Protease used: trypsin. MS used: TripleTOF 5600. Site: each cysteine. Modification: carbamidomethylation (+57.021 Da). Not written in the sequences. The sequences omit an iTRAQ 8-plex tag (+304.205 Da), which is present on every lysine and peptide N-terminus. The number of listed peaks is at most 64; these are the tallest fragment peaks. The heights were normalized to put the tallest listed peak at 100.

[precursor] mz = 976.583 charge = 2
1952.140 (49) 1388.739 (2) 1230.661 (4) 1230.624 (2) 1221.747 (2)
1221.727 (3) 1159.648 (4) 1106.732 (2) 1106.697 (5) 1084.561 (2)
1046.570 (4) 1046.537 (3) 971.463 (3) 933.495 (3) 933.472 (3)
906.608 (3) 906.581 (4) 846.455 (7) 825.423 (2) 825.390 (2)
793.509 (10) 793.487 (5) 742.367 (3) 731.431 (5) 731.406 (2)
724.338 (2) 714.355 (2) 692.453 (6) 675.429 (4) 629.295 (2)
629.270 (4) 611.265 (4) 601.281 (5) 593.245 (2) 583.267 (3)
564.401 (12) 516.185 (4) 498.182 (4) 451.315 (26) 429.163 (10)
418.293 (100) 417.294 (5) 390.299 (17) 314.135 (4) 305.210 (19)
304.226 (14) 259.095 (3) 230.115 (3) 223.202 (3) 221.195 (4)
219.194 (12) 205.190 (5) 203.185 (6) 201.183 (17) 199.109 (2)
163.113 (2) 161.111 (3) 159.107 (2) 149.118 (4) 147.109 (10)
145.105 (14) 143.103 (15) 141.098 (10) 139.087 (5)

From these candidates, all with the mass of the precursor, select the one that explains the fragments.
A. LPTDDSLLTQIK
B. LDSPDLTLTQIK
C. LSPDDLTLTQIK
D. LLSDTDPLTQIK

A, sequence LPTDDSLLTQIK.

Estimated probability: 99%
Annotated peaks: 418.29 b1, 1952.14 parent, 451.32 y1, 305.21 whole tag, 390.30 a1, 564.40 y2, 793.51 y4, 846.46 b5, 692.45 y3, 1106.70 y7, 731.43 b4, 1159.65 b8, 906.58 y5, 675.43 y3-NH3, 629.27 internal PTDDSL, 314.14 internal PTD, 1046.57 b7, 933.47 b6, 1221.73 y8, 1388.74 b10